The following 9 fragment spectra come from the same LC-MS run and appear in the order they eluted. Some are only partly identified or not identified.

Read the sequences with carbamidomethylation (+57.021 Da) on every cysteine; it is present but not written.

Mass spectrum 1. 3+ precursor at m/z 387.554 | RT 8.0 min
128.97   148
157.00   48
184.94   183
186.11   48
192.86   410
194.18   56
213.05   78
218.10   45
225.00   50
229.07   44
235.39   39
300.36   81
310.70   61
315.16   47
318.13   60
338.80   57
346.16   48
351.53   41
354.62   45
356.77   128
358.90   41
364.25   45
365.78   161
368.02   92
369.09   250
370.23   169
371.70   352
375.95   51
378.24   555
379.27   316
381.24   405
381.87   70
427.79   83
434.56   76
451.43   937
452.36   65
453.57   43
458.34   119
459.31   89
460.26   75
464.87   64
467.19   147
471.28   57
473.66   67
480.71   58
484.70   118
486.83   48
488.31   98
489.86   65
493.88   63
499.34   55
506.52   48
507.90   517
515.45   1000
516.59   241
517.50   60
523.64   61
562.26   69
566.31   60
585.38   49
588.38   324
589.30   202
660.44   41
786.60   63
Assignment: MKDRLEQLK
ID confidence: likely
Precursor neutral mass: 1159.640 Da
What each peak is: 515.45: y8^2 | 451.43: y7^2 or b7^2 | 378.24: b6-H2O^2 | 507.90: b8^2 | 128.97: y1-H2O | 786.60: y6

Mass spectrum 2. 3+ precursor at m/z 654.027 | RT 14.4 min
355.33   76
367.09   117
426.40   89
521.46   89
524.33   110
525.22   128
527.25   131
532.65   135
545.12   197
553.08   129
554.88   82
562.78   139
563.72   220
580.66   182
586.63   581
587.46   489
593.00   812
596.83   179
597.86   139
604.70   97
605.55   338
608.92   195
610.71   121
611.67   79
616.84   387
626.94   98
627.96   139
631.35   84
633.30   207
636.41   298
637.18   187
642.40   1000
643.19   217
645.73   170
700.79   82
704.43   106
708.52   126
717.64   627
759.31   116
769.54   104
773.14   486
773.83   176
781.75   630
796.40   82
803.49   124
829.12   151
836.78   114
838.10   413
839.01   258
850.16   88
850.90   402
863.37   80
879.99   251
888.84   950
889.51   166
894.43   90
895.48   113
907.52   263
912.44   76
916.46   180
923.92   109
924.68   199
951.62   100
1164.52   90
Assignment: LATLQATHDKLLQEHNK
ID confidence: near certain
Precursor neutral mass: 1959.059 Da
What each peak is: 888.84: y15^2 | 593.00: y15^3 | 781.75: y13^2 or b14^2 | 717.64: b13^2 or y12^2 | 838.10: y14^2 | 850.90: b15^2 | 605.55: b16^3 | 907.52: b16^2 | 596.83: b11^2 | 562.78: y9^2 | 527.25: y4 or b5 | 708.52: b13-H2O^2 or y12-H2O^2 | 923.92: y16^2 | 951.62: b9 | 631.35: y10^2 | 863.37: y7-H2O

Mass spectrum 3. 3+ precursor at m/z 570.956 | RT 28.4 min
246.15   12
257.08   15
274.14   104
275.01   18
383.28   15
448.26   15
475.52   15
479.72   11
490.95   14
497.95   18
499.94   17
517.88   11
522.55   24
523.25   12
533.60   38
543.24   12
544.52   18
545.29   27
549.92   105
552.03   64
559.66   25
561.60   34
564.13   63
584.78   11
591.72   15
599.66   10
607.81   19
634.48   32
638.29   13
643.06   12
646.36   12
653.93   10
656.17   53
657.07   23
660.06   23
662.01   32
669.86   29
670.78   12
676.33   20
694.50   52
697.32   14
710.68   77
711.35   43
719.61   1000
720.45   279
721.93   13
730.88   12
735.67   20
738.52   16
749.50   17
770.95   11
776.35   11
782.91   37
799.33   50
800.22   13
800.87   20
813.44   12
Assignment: ICPSDTVAEAVANHVK
ID confidence: very likely
Precursor neutral mass: 1709.846 Da
What each peak is: 719.61: y14^2 | 274.14: b2 | 799.33: y15^2 | 782.91: b15^2

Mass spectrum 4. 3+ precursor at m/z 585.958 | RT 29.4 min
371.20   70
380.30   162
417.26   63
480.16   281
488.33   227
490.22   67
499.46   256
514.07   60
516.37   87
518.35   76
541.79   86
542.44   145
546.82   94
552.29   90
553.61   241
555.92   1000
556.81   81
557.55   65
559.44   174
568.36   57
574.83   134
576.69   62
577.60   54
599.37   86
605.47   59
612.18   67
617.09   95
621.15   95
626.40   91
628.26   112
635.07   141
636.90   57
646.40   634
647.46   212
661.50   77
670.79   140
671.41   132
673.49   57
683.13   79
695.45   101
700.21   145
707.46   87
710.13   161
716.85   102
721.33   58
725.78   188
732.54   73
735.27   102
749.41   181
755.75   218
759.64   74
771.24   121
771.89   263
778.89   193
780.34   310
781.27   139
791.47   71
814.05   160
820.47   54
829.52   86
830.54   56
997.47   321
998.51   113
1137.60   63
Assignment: none found
Precursor neutral mass: 1754.852 Da

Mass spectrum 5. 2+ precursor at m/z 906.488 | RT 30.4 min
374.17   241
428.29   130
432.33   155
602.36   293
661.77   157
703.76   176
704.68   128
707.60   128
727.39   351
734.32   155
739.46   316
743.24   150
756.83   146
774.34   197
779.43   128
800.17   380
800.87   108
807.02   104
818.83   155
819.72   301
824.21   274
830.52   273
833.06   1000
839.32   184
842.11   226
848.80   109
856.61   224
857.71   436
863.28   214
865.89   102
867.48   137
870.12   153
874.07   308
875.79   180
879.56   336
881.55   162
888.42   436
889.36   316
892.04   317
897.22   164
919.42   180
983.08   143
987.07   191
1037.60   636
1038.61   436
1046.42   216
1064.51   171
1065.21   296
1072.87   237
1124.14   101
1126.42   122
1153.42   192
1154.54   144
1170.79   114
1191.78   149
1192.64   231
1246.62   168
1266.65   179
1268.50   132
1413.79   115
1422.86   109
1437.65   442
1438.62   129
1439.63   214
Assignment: VINAFDDGLKHLDNLK
ID confidence: near certain
Precursor neutral mass: 1810.961 Da
What each peak is: 1037.60: y9 | 1038.61: y9 M+1 | 739.46: y6 | 602.36: y5 | 374.17: y3 | 1192.64: b11-H2O | 867.48: y7

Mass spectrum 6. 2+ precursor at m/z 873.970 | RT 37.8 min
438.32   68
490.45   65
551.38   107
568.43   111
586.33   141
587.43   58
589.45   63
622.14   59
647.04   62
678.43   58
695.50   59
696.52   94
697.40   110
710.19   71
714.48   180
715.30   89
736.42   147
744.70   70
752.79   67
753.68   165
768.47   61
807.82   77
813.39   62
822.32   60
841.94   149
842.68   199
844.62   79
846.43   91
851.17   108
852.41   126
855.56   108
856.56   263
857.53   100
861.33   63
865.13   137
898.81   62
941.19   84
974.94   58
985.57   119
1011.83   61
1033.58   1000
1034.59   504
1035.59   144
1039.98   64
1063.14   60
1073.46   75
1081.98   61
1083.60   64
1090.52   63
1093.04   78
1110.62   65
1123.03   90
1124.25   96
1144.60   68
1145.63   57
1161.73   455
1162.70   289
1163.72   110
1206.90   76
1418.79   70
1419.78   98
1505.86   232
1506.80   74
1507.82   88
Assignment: LQSSGIQPEAFVTLEK
ID confidence: near certain
Protein: Opticin (Optc, A0A096MK02) | Precursor neutral mass: 1745.925 Da
What each peak is: 1033.58: y9 | 1034.59: y9 M+1 | 1161.73: y10 | 1162.70: y10 M+1 | 1505.86: y14 | 714.48: b7 | 753.68: y14^2 | 736.42: y6 | 586.33: b6 | 865.13: prec-H2O^2 | 568.43: b6-H2O | 697.40: b7-NH3 | 696.52: b7-H2O | 715.30: b7 M+1 | 1506.80: y14 M+1 | 1418.79: y13 | 1144.60: y10-NH3 | 490.45: y4 | 589.45: y5 | 587.43: b6 M+1 | 1145.63: y10-NH3 M+1

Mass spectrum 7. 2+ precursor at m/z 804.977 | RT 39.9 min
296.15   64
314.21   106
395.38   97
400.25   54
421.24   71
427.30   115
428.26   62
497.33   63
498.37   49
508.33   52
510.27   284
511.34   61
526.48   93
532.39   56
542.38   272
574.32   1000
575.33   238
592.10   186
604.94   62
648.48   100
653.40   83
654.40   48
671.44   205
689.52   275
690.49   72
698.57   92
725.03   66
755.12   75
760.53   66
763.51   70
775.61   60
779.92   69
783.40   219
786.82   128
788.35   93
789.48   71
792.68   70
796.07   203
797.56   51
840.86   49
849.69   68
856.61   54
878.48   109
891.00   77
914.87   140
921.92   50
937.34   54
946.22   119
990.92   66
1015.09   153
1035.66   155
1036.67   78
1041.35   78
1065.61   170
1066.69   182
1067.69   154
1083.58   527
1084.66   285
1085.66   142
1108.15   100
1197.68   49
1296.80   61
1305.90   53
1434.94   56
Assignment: none found
Precursor neutral mass: 1607.939 Da

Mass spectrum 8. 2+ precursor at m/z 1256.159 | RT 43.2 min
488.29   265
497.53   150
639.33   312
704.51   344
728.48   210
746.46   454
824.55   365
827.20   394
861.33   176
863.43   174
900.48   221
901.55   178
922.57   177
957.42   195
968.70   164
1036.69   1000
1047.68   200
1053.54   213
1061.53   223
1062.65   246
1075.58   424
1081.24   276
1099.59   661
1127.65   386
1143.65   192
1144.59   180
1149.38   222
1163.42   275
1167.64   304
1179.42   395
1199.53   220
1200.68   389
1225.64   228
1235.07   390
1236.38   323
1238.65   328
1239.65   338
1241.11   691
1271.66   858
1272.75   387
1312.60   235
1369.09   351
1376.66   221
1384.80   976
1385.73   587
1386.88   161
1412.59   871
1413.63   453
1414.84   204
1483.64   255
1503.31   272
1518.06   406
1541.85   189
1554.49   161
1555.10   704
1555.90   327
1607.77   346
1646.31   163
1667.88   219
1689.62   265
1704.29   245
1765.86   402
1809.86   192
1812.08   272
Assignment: NSGMPSGAAAIAVLPVTLDTPMNRK
ID confidence: very likely
Protein: Dihydropteridine reductase (Qdpr, P11348) | Precursor neutral mass: 2510.303 Da
What each peak is: 1384.80: y12 | 1271.66: y11 | 1555.10: y14 | 1385.73: y12 M+1 | 746.46: y6 | 1075.58: y9 | 1765.86: b19 | 1272.75: y11 M+1 | 1127.65: b13 | 1555.90: y14 M+1 | 1483.64: y13 | 1061.53: y21^2 | 1199.53: y24^2 | 1667.88: y15 | 728.48: y6-H2O | 957.42: b11 | 1809.86: y17 | 861.33: y7

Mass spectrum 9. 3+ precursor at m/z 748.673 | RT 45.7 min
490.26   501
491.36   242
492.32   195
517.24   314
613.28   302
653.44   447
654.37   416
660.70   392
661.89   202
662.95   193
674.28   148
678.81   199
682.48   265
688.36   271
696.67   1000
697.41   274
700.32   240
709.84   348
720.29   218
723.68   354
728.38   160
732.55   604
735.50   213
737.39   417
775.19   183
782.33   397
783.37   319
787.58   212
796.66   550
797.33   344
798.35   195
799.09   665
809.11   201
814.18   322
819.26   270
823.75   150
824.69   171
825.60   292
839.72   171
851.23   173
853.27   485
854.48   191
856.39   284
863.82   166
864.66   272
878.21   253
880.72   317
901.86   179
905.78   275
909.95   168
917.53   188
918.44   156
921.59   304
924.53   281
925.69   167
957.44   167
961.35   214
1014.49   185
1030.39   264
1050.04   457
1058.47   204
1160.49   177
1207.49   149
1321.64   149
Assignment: GCDALNSSLECLAAEYPM[+15.9949]VK
ID confidence: very likely
Protein: Phosducin (Pdc, P20942) | Precursor neutral mass: 2242.997 Da
What each peak is: 696.67: b13^2 | 796.66: b15^2 | 490.26: y4 | 853.27: y7 | 653.44: y5 | 782.33: y6 | 660.70: b12^2 | 517.24: b5 | 613.28: b6-H2O | 924.53: y8 | 864.66: y15^2 | 878.21: b16^2 | 700.32: b7-H2O | 720.29: y12^2 | 917.53: b17-H2O^2 | 925.69: y8 M+1 | 1207.49: b11

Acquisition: The sample analysed here came from Rattus norvegicus. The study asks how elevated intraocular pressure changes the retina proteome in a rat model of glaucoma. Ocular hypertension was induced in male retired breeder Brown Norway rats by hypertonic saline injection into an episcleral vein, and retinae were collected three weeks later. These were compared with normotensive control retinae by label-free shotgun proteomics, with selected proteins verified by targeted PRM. Sample conditions: strain: Brown Norway; material: retina; health: ocular hypertension; treatment: hypertonic saline episcleral vein injection; time: 3 weeks after ocular hypertension. The enzyme used for digestion was trypsin. Instrument = LTQ Orbitrap Velos. Fragment masses are of low resolution, good to about 0.5 m/z.